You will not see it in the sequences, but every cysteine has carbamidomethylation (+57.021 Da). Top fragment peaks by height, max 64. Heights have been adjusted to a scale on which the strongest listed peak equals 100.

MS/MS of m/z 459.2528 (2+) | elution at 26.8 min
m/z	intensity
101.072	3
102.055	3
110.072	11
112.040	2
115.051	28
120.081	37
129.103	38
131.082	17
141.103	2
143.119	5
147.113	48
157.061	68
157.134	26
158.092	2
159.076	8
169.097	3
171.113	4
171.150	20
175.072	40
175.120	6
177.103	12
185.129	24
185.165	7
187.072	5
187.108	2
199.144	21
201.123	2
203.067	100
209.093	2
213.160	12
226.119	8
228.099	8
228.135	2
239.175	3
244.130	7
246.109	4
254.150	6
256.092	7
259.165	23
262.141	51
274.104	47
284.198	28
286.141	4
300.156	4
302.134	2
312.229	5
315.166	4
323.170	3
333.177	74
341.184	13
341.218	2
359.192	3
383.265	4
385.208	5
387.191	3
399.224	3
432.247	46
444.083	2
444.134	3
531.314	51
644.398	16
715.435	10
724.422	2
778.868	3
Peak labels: 129.10 -> y1-H2O, 143.12 -> internal-VA-CO, 147.11 -> y1, 157.13 -> internal-AI-CO, 159.08 -> internal-DA-CO, 171.11 -> internal-VA, 171.15 -> internal-VV-CO, 175.07 -> a2, 185.13 -> internal-AI, 185.17 -> internal-IV-CO, 187.07 -> internal-DA, 199.14 -> internal-VV, 203.07 -> b2, 213.16 -> internal-IV, 244.13 -> y2-H2O, 246.11 -> a3, 256.09 -> b3-H2O, 262.14 -> y2, 274.10 -> b3, 284.20 -> internal-AIV, 286.14 -> internal-VAD, 300.16 -> internal-DAI, 312.23 -> internal-IVV, 315.17 -> y3-H2O, 333.18 -> y3, 359.19 -> a4, 383.27 -> internal-AIVV, 385.21 -> internal-VVAD, 387.19 -> b4, 399.22 -> internal-DAIV, 432.25 -> y4, 531.31 -> y5, 644.40 -> y6, 715.44 -> y7
Match: SDAIVVADK (prob. 99%)
Mods: none | Chemical formula: C39H68N10O15 | Calculated monoisotopic mass: 916.4866 Da | Explained intensity: 72% | Cleavages seen: 7 of 8 | Source protein: ABC transporter substrate-binding protein PnrA-like domain-containing protein (HMPREF9195_00118, A0AA87THL6) | Stretches of unproven order: S1-D2

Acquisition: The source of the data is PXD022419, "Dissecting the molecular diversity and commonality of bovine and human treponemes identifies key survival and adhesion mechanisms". Sample conditions: material: cell pellet. The protein sample was treated with trypsin for digestion. The mass spectrometer used for acquisition was Q Exactive.